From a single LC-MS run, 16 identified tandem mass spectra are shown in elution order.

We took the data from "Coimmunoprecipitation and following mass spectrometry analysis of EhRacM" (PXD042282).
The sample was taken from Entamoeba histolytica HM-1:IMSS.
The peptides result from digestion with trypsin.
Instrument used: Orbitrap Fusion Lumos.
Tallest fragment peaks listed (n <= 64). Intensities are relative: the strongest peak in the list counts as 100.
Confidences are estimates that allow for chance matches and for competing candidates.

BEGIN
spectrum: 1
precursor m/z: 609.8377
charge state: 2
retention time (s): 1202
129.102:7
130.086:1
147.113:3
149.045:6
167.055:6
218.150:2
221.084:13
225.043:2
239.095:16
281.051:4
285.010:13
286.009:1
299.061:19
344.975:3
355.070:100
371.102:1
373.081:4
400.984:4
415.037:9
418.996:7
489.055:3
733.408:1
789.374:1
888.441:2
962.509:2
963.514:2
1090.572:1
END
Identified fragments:
- y_1 +K, 147.113
- y_2 +A, 218.150
- y_7, 733.408
- y_9 +TQ, 962.509
- y_10 +Q, 1090.572
- b_7, 789.374
- b_8 +V, 888.441
- y_1-H2O, 129.102
- y_1-NH3, 130.086
- y_9 13C, 963.514
Call: KQTQSSEVLAK, probability 90%
Modifications: none

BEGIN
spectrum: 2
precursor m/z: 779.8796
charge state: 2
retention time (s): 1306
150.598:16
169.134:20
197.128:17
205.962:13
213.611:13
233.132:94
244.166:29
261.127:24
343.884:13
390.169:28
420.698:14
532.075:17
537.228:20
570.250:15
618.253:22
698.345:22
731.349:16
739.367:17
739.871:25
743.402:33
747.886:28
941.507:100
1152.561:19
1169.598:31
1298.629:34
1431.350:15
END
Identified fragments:
- y_2 +PK, 244.166
- y_7, 743.402
- y_9 +PT, 941.507
- y_11 +NN, 1169.598
- y_12 +E, 1298.629
- b_2 +M(+15.99)I, 261.127
- b_3 +E, 390.169
- b_5 +NN, 618.253
- y_11-NH3, 1152.561
- b_2-CH4SO, 197.128
- a_2, 233.132
- p-CH4SO^2+, 747.886
- int. PTGAQD, 570.250
Call: M(+15.99)IENNPTGAQDKPK, probability 90%
Modifications: oxidation on M1

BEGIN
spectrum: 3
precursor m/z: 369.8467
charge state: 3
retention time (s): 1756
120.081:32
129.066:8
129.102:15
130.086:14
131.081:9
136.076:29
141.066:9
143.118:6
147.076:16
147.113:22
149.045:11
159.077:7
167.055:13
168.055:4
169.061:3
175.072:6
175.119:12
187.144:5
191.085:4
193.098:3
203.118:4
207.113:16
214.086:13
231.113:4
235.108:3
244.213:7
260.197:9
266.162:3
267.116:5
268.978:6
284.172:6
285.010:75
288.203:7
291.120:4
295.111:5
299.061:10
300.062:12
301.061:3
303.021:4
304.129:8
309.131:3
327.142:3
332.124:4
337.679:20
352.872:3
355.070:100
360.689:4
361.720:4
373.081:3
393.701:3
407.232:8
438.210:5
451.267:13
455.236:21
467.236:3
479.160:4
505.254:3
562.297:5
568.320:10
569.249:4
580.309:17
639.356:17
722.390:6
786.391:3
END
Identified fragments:
- y_1 +K, 147.113
- y_2 +H, 284.172
- y_4 +GN, 455.236
- y_5 +I, 568.320
- y_6 +A, 639.356
- y_7 +M(+15.99), 786.391
- y_7^2+, 393.701
- y_8^2+ +F, 467.236
- b_2 +SS, 175.072
- y_1-H2O, 129.102
- y_1-NH3, 130.086
- y_2-H2O, 266.162
- y_4-NH3, 438.210
- y_7-CH4SO, 722.390
- b_3-H2O, 304.129
- a_2, 147.076
- int. GNH, 309.131
- imm(F), 120.081
Call: SSFM(+15.99)AIGNHK, probability 99%
Modifications: oxidation on M4

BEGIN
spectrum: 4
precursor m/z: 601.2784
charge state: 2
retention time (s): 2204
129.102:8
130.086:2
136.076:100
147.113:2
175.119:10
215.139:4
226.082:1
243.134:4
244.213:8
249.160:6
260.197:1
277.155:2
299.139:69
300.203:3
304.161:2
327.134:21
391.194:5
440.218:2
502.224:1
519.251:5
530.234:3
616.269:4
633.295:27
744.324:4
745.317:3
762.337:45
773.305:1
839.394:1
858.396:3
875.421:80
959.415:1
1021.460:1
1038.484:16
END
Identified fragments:
- y_1 +R, 175.119
- y_2 +E, 304.161
- y_3 +S, 391.194
- y_4 +Q, 519.251
- y_5 +N, 633.295
- y_6 +E, 762.337
- y_7 +L, 875.421
- y_8 +Y, 1038.484
- b_2 +YY, 327.134
- b_3 +L, 440.218
- y_4-NH3, 502.224
- y_5-NH3, 616.269
- y_6-H2O, 744.324
- y_6-NH3, 745.317
- y_7-NH3, 858.396
- y_8-NH3, 1021.460
- a_2, 299.139
- int. LE-CO, 215.139
- int. LE, 243.134
- int. YL-CO, 249.160
- int. YL, 277.155
- imm(Y), 136.076
Call: YYLENQSER, probability 99%
Modifications: none

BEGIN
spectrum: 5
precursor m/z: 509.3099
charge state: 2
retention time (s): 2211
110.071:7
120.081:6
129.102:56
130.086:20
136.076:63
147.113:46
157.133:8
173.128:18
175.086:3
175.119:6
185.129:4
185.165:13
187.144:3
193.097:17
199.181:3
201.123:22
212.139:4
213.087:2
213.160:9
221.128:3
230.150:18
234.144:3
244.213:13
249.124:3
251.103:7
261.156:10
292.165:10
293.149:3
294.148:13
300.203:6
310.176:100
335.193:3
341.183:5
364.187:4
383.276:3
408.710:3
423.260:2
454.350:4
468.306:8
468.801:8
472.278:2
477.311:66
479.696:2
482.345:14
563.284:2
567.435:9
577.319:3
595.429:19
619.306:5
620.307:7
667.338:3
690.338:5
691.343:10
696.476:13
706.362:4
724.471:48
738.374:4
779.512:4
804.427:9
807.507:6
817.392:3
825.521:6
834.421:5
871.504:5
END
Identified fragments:
- y_1 +K, 147.113
- y_2 +M(+15.99), 294.148
- b_3 +RII, 383.276
- b_4 +V, 482.345
- b_5 +I, 595.429
- b_6 +E, 724.471
- b_7 +M(+15.99), 871.504
- y_1-H2O, 129.102
- y_1-NH3, 130.086
- y_2-CH4SO, 230.150
- y_4-CH4SO, 472.278
- b_7-CH4SO, 807.507
- a_4, 454.350
- a_5, 567.435
- a_6, 696.476
- p-CH4SO^2+, 477.311
Call: RIIVIEM(+15.99)K, probability 99%
Modifications: oxidation on M7

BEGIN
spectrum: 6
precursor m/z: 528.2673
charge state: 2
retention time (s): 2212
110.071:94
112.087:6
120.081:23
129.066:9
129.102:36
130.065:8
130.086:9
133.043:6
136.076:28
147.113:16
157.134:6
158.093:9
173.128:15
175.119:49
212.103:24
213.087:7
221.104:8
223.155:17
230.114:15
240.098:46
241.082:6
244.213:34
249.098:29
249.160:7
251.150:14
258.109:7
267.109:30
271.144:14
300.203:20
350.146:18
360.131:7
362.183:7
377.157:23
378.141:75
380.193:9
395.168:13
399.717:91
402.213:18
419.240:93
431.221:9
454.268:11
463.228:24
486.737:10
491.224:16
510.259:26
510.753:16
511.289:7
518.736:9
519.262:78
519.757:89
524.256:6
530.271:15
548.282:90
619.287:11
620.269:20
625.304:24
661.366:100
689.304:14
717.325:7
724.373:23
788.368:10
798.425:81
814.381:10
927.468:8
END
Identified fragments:
- y_1 +R, 175.119
- y_3 +PF, 419.240
- y_4 +E, 548.282
- y_5 +I, 661.366
- y_6 +H, 798.425
- y_6^2+, 399.717
- y_7 +E, 927.468
- b_2 +QE, 258.109
- b_3 +H, 395.168
- y_1-NH3, 158.093
- y_3-NH3, 402.213
- y_4-H2O, 530.271
- b_2-H2O, 240.098
- b_2-NH3, 241.082
- b_3-H2O, 377.157
- b_3-NH3, 378.141
- b_4-NH3, 491.224
- b_5-H2O, 619.287
- b_5-NH3, 620.269
- b_6-NH3, 717.325
- a_2, 230.114
- p-H2O^2+, 519.262
- p-NH3^2+, 519.757
- int. HI-CO, 223.155
- int. EH-H2O, 249.098
- int. HI, 251.150
- int. EH, 267.109
- int. EHI-H2O, 362.183
- int. EHI, 380.193
- imm(H), 110.071
- imm(R-NH3), 112.087
- imm(F), 120.081
Call: QEHIEPFR, probability 99%
Modifications: none

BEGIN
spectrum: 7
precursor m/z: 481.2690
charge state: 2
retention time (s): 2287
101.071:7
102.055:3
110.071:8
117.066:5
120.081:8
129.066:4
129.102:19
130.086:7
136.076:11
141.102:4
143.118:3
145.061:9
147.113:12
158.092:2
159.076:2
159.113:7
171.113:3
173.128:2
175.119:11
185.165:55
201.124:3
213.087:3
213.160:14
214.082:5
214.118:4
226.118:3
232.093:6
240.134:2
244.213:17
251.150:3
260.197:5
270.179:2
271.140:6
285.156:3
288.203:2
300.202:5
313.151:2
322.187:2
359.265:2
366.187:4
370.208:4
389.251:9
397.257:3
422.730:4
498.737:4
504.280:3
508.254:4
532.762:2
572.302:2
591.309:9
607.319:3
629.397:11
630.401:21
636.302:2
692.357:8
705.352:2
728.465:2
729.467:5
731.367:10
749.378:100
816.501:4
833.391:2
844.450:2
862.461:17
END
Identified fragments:
- y_1 +R, 175.119
- y_2 +L, 288.203
- y_3 +T, 389.251
- y_4 +D, 504.280
- y_5 +S, 591.309
- y_6 +T, 692.357
- y_7 +G, 749.378
- y_8 +L, 862.461
- b_2 +VL, 213.160
- b_3 +G, 270.179
- y_1-NH3, 158.092
- y_7-H2O, 731.367
- y_7-H2O^2+, 366.187
- y_8-H2O, 844.450
- y_8-H2O^2+, 422.730
- a_2, 185.165
- int. LG-CO, 143.118
- int. GT, 159.076
- int. LG, 171.113
Call: VLGTSDTLR, probability 99%
Modifications: none
Probable co-eluting peptide: SGSVGNVVIK/2 at m/z 480.28, with b_2 145.061, y_1 147.113, b_3 232.093, y_2 260.197, y_3 359.265, y_6 629.397, y_7 728.465

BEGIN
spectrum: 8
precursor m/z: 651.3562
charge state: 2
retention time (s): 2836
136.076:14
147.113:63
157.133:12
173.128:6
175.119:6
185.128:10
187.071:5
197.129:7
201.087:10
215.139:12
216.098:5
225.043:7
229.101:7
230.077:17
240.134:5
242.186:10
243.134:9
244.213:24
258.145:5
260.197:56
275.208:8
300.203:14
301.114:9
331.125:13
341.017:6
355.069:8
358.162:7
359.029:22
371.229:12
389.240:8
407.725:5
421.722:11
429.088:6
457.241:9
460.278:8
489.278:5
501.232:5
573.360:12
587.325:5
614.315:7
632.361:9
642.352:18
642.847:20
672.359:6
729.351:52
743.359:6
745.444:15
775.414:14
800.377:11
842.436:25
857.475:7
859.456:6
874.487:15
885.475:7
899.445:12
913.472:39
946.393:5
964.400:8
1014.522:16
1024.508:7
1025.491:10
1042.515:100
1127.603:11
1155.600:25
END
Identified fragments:
- y_1 +K, 147.113
- y_2 +L, 260.197
- y_3 +E, 389.240
- y_4 +A, 460.278
- y_5 +I, 573.360
- y_7 +SD, 775.414
- y_10^2+ +RLE, 587.325
- b_6, 729.351
- b_7 +I, 842.436
- b_7^2+, 421.722
- b_8 +A, 913.472
- b_8^2+, 457.241
- b_9 +E, 1042.515
- b_10 +L, 1155.600
- y_2-H2O, 242.186
- y_3-H2O, 371.229
- b_9-H2O, 1024.508
- b_9-NH3, 1025.491
- a_8, 885.475
- a_9, 1014.522
- a_10, 1127.603
- p-H2O^2+, 642.352
- p-NH3^2+, 642.847
- int. IA-CO, 157.133
- int. IA, 185.128
- int. AE, 201.087
- int. LE-CO, 215.139
- int. LE, 243.134
Call: QRLESDIAELK, probability 99%
Modifications: none

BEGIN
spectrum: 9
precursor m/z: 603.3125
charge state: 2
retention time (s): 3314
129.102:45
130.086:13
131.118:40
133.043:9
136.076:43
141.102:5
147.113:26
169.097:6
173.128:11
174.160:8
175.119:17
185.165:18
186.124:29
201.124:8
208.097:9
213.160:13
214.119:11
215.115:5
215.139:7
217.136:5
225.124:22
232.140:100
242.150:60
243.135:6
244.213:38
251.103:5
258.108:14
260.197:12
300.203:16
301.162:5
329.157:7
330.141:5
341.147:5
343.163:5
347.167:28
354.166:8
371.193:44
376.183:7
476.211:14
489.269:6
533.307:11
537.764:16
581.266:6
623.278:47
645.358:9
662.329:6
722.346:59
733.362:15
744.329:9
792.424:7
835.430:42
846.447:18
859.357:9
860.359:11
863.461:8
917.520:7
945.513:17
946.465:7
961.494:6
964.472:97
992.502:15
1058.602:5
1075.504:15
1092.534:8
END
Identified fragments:
- y_1 +K, 147.113
- y_3 +ND, 376.183
- y_4 +I, 489.269
- y_6 +GV, 645.358
- y_7 +F, 792.424
- y_8 +A, 863.461
- y_9 +E, 992.502
- b_2 +NV, 214.119
- b_3 +E, 343.163
- y_1-H2O, 129.102
- y_1-NH3, 130.086
- a_2, 186.124
Call: NVEAFGVINDK, probability 90%
Modifications: none

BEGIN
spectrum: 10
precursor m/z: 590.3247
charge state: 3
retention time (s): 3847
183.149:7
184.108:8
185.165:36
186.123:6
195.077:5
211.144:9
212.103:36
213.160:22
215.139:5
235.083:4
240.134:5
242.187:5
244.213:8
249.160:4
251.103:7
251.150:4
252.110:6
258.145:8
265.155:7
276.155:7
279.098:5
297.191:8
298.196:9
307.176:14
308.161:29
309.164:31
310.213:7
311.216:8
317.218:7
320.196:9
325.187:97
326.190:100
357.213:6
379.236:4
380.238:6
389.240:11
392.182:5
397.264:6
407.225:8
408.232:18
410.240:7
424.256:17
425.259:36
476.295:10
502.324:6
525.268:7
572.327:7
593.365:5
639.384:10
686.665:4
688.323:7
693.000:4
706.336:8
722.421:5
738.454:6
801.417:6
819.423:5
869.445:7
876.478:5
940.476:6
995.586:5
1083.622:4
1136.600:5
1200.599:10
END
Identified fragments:
- y_3 +GLK, 317.218
- y_5 +YI, 593.365
- y_5^2+, 297.191
- y_6 +E, 722.421
- y_7 +M(+15.99), 869.445
- y_8 +A, 940.476
- y_10 +PY, 1200.599
- b_2 +VL, 213.160
- y_2-H2O, 242.187
- y_8-CH4SO, 876.478
- y_10-CH4SO, 1136.600
- a_2, 185.165
Call: VLLKDPYAM(+15.99)EYIGLK, probability 90%
Modifications: oxidation on M9

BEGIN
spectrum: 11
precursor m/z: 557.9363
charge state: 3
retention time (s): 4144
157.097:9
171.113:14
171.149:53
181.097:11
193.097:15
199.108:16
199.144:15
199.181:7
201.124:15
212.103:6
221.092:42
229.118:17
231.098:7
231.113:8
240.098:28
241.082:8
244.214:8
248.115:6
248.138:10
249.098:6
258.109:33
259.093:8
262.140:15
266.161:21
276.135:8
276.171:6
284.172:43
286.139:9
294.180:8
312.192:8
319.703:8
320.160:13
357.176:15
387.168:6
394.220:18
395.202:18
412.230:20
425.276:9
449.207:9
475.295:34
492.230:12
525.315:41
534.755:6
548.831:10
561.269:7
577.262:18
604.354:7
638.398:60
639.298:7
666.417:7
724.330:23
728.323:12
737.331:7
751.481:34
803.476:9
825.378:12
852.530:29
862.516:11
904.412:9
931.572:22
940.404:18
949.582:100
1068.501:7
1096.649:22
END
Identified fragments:
- y_2 +DK, 262.140
- y_4 +TE, 492.230
- y_5 +F, 639.298
- y_6 +W, 825.378
- y_7 +D, 940.404
- y_8 +K, 1068.501
- y_8^2+, 534.755
- y_11^2+ +EEF, 737.331
- b_2 +VV, 199.144
- y_11-H2O^2+, 728.323
- a_2, 171.149
Call: VVEEFKDWFTEDK, probability 90%
Modifications: none
Probable co-eluting peptide: YGVEQFPTILIQHK/3 at m/z 558.31, with b_2 221.092, y_2 284.172, b_3 320.160, y_3 412.230, b_4 449.207, y_4 525.315, b_5 577.262, y_5 638.398, b_6 724.330, y_6 751.481, y_7 852.530, y_8 949.582, y_9 1096.649

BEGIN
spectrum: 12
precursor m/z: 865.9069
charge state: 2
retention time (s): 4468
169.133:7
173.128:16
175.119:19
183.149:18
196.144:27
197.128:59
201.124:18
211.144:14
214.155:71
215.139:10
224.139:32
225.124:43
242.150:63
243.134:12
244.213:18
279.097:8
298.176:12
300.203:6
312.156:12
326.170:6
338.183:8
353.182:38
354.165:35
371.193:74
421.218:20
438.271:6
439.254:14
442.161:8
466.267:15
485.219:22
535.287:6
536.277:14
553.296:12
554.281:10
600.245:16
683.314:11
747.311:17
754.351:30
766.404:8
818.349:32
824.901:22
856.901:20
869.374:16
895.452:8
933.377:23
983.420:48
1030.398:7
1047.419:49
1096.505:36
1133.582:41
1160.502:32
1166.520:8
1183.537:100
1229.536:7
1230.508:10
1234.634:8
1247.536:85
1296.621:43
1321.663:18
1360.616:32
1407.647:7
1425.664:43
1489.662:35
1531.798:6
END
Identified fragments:
- y_1 +R, 175.119
- y_2 +Y, 338.183
- y_3 +M(+15.99), 485.219
- y_4 +D, 600.245
- y_5 +F, 747.311
- y_6 +A, 818.349
- y_7 +D, 933.377
- y_8 +N, 1047.419
- y_9 +L, 1160.502
- y_10 +S, 1247.536
- y_11 +I, 1360.616
- y_12 +E, 1489.662
- b_2 +QL, 242.150
- b_3 +E, 371.193
- y_3-CH4SO, 421.218
- y_5-CH4SO, 683.314
- y_6-CH4SO, 754.351
- y_7-CH4SO, 869.374
- y_8-CH4SO, 983.420
- y_8-NH3, 1030.398
- y_9-CH4SO, 1096.505
- y_10-CH4SO, 1183.537
- y_10-H2O, 1229.536
- y_10-NH3, 1230.508
- y_11-CH4SO, 1296.621
- y_12-CH4SO, 1425.664
- b_2-H2O, 224.139
- b_2-NH3, 225.124
- b_3-H2O, 353.182
- b_3-NH3, 354.165
- b_4-H2O, 466.267
- b_5-H2O, 553.296
- b_5-NH3, 554.281
- b_8-H2O, 895.452
- a_2, 214.155
- p-H2O^2+, 856.901
- int. IS-CO, 173.128
- int. IS, 201.124
- int. LE-CO, 215.139
- int. LE, 243.134
Call: QLEISLNDAFDM(+15.99)YR, probability 99%
Modifications: oxidation on M12

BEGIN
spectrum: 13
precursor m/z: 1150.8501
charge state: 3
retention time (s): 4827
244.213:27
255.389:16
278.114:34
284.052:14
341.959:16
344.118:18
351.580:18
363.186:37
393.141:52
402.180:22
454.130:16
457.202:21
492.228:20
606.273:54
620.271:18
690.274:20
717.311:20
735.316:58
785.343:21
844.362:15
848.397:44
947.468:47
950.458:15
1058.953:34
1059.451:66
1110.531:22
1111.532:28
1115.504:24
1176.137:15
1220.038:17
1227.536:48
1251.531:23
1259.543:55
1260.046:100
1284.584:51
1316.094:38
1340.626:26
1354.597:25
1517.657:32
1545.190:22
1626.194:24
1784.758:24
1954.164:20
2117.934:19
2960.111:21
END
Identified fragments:
- y_3 +SEK, 363.186
- y_4 +E, 492.228
- y_5 +N, 606.273
- y_6 +E, 735.316
- y_7 +I, 848.397
- y_8 +V, 947.468
- y_9 +Y, 1110.531
- y_11 +DE, 1354.597
- y_12 +Y, 1517.657
- y_17^2+, 1058.953
- y_18^2+ +L, 1115.504
- y_20^2+ +C(+57.02)Q, 1259.543
- y_21^2+ +L, 1316.094
- y_6-H2O, 717.311
- y_20-CH4SO^2+, 1227.536
- b_6-NH3, 690.274
- int. NDN, 344.118
- int. YND, 393.141
- int. LC(+57.02)Q, 402.180
- int. NDNL, 457.202
- y_17^2+ 13C, 1059.451
- y_9 13C, 1111.532
- y_20^2+ 13C, 1260.046
Call: SIYNDNLLC(+57.02)QLSLM(+15.99)DHYDEYVIENESEK, probability 90%
Modifications: carbamidomethylation on C9 and oxidation on M14

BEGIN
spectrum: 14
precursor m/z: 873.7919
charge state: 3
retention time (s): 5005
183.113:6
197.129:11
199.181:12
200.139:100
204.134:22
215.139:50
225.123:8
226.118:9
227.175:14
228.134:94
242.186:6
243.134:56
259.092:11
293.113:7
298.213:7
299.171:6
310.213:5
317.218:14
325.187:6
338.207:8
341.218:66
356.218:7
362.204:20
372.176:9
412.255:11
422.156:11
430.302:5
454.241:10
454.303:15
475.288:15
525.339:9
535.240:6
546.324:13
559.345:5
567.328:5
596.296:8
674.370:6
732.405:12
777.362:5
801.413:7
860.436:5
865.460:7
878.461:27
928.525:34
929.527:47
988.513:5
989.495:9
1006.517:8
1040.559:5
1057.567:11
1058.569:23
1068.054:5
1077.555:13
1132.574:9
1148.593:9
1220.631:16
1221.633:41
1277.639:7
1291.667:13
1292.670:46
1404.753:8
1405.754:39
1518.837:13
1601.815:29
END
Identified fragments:
- y_2 +GK, 204.134
- y_3 +L, 317.218
- y_4 +I, 430.302
- y_5 +E, 559.345
- y_6 +D, 674.370
- y_8 +GF, 878.461
- y_9 +Q, 1006.517
- y_10 +A, 1077.555
- y_11 +A, 1148.593
- y_12 +E, 1277.639
- y_15 +PQV, 1601.815
- y_15^2+, 801.413
- y_16^2+ +K, 865.460
- y_19^2+ +EYL, 1068.054
- y_20^2+ +E, 1132.574
- b_2 +EL, 243.134
- b_3 +I, 356.218
- b_6 +EEY, 777.362
- y_9-H2O, 988.513
- y_9-NH3, 989.495
- b_2-H2O, 225.123
- b_3-H2O, 338.207
- b_5-H2O, 596.296
- a_2, 215.139
- int. PQV, 325.187
- int. IEE, 372.176
- int. EEY, 422.156
- int. IEEY, 535.240
Call: ELIEEYLKPQVEAAQGFDEILGK, probability 99%
Modifications: none
Probable co-eluting peptide: NIILAYEPVWAIGTGK/2 at m/z 872.99, with b_2 228.134, b_3 341.218, y_4 362.204, b_4 454.303, y_5 475.288, b_5 525.339, y_6 546.324, y_7 732.405, y_9 928.525, y_10 1057.567, y_11 1220.631, y_12 1291.667, y_13 1404.753

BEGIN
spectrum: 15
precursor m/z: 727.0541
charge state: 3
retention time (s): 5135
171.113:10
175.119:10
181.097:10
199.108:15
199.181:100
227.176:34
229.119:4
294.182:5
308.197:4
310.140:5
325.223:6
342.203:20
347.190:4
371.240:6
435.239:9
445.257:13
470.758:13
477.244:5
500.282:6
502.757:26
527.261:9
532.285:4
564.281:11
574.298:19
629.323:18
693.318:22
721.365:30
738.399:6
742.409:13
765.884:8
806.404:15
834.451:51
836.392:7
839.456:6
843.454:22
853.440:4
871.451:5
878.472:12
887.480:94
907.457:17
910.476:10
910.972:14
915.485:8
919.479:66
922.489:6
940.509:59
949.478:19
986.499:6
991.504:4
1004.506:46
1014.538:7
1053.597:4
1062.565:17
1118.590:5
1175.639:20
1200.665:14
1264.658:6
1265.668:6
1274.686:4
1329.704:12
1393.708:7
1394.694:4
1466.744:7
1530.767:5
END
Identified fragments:
- y_1 +R, 175.119
- y_3 +LM(+15.99), 435.239
- y_4 +E, 564.281
- y_5 +E, 693.318
- y_6 +L, 806.404
- y_7 +T, 907.457
- y_8 +P, 1004.506
- y_8^2+, 502.757
- y_10 +FL, 1264.658
- y_11 +E, 1393.708
- y_12 +H, 1530.767
- y_12^2+, 765.884
- y_15^2+ +PPL, 919.479
- b_2 +LL, 227.176
- b_3 +D, 342.203
- b_8, 915.485
- b_9 +F, 1062.565
- b_10 +L, 1175.639
- y_3-CH4SO, 371.240
- y_4-CH4SO, 500.282
- y_5-CH4SO, 629.323
- y_6-CH4SO, 742.409
- y_7-CH4SO, 843.454
- y_8-CH4SO, 940.509
- y_8-H2O, 986.499
- y_8-CH4SO^2+, 470.758
- y_9-CH4SO, 1053.597
- y_10-CH4SO, 1200.665
- y_11-CH4SO, 1329.704
- y_15-CH4SO^2+, 887.480
- y_15-H2O^2+, 910.476
- y_15-NH3^2+, 910.972
- a_2, 199.181
- int. PT-CO, 171.113
- int. PT-H2O, 181.097
- int. PT, 199.108
- int. LD, 229.119
- int. PPL, 308.197
- int. DPP, 310.140
- int. PPLH, 445.257
- int. PLHE, 477.244
- int. LHEF, 527.261
- int. PPLHE, 574.298
- int. PPLHEF, 721.365
- y_10 13C, 1265.668
Call: LLDPPLHEFLPTLEELM(+15.99)R, probability 99%
Modifications: oxidation on M17

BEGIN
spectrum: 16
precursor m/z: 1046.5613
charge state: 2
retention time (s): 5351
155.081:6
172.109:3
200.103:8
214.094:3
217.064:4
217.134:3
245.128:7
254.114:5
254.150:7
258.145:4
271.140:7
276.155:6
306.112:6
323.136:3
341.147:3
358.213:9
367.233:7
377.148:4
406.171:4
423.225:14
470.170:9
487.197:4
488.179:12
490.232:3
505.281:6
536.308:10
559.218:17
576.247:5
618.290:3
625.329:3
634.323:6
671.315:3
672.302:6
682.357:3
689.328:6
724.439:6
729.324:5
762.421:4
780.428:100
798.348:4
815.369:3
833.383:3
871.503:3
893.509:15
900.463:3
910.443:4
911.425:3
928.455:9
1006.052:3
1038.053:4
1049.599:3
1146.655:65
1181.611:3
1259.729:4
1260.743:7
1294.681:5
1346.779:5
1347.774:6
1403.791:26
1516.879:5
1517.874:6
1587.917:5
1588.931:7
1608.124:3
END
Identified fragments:
- y_2 +EK, 276.155
- y_3 +F, 423.225
- y_4 +L, 536.308
- y_6 +PF, 780.428
- y_7 +I, 893.509
- y_9 +GV, 1049.599
- y_10 +P, 1146.655
- y_11 +L, 1259.729
- y_12 +S, 1346.779
- y_13 +G, 1403.791
- y_14 +L, 1516.879
- y_15 +A, 1587.917
- b_2 +QA, 200.103
- b_3 +A, 271.140
- b_6 +SM(+15.99)A, 576.247
- b_7 +L, 689.328
- b_9 +GS, 833.383
- y_2-H2O, 258.145
- y_6-H2O, 762.421
- b_3-NH3, 254.114
- b_4-NH3, 341.147
- b_5-H2O, 487.197
- b_5-NH3, 488.179
- b_6-NH3, 559.218
- b_7-CH4SO, 625.329
- b_7-H2O, 671.315
- b_7-NH3, 672.302
- b_8-CH4SO, 682.357
- b_8-NH3, 729.324
- b_9-H2O, 815.369
- b_10-H2O, 928.455
- b_14-H2O, 1294.681
- a_2, 172.109
- p-NH3^2+, 1038.053
- int. PG, 155.081
- int. PF-CO, 217.134
- int. PF, 245.128
- int. PGV, 254.150
- int. ASM(+15.99), 306.112
- int. IPF, 358.213
- int. LPGV, 367.233
- int. AASM(+15.99), 377.148
- int. PFLF, 505.281
- int. PFLFE, 634.323
- y_12 13C, 1347.774
- y_14 13C, 1517.874
- y_15 13C, 1588.931
Call: QAASM(+15.99)ALGSLPGVIPFLFEK, probability 99%
Modifications: oxidation on M5